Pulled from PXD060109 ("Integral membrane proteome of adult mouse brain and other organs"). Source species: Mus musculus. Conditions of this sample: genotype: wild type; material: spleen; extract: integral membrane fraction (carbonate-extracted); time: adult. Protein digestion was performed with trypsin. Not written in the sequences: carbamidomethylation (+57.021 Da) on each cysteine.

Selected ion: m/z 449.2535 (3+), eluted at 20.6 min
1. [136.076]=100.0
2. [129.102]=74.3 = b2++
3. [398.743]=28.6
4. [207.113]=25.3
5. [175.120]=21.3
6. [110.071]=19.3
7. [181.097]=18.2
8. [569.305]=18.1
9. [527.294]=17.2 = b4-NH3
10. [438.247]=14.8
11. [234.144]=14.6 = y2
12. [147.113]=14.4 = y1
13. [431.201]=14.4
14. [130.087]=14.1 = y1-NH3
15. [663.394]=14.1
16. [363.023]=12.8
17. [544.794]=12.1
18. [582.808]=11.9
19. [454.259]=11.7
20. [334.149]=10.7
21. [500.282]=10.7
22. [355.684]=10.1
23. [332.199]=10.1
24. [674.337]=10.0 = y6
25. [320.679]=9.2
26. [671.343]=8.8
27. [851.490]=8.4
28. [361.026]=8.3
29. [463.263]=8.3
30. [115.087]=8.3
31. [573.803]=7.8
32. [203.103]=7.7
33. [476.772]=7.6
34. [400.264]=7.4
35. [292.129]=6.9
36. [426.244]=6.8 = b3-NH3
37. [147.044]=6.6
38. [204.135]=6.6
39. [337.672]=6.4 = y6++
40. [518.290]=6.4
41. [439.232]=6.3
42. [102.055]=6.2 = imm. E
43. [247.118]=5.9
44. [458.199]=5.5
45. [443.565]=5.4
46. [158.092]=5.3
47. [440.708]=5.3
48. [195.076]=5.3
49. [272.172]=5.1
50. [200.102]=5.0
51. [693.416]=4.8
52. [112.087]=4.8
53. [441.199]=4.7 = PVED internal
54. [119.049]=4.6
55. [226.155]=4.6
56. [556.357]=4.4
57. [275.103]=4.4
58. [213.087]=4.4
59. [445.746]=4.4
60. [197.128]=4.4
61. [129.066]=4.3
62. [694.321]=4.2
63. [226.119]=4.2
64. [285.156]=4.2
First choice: KKWTKPVEDSK, 90%
Chemical formula: C61H100N16O18; Calculated monoisotopic mass: 1344.7402 Da; Explained intensity: 23%; Bonds covered: 4 of 10; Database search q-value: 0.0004; Protein: NADH dehydrogenase (Ubiquinone) flavoprotein 3 (Ndufv3, Q91WP8); Residues: 231-241; Organism: Mus musculus; Measured neutral mass: 1344.739 Da